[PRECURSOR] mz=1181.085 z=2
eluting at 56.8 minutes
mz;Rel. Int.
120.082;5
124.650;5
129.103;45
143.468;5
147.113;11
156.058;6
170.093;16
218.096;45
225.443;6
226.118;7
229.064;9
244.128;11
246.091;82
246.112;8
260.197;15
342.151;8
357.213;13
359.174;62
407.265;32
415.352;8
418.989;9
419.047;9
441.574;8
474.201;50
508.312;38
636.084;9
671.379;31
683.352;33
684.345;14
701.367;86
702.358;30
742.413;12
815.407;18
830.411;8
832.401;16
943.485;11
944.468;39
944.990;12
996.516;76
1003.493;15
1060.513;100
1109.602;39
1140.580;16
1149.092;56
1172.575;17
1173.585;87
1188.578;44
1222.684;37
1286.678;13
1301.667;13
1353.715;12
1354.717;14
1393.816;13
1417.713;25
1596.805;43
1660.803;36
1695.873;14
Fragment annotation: y1+ +K (147.11) | y2+ +L (260.20) | y3+ +F (407.27) | y4+ +T (508.31) | y5+ +Y (671.38) | y6+ +A (742.41) | y9+ +GGM[+15.9949] (1003.49) | y10+ +G (1060.51) | y11+ +I (1173.59) | y12+ +I (1286.68) | y13+ +M (1417.71) | y15+ +NE (1660.80) | b2+ +NM (246.09) | b3+ +L (359.17) | b4+ +D (474.20) | b6+ +KV (701.37) | b7+ +N (815.41) | b10+ +EMI (1188.58) | b11+ +I (1301.67) | y1-H2O+ (129.10) | y10-CH4SO+ (996.52) | y11-CH4SO+ (1109.60) | y12-CH4SO+ (1222.68) | y13-CH4SO+ (1353.72) | y15-CH4SO+ (1596.81) | y16-CH4SO+ (1695.87) | b2-NH3+ (229.06) | b3-NH3+ (342.15) | b6-H2O+ (683.35) | b6-NH3+ (684.35) | a2+ (218.10) | p-CH4SO++ (1149.09) | p-NH3++ (1172.58) | int DK (244.13) | int LDK (357.21) | imm F (120.08) | y13-CH4SO+ isotope (1354.72)
ID: NMLDKVNEMIIGGGM[+15.9949]AYTFLK
Confidence: 99%
Mods: oxidation on M15
Cleavages seen: 16 of 20

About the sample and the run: Organism(s): Homo sapiens. Peptides were produced with trypsin as the protease. Fragmentation | HCD.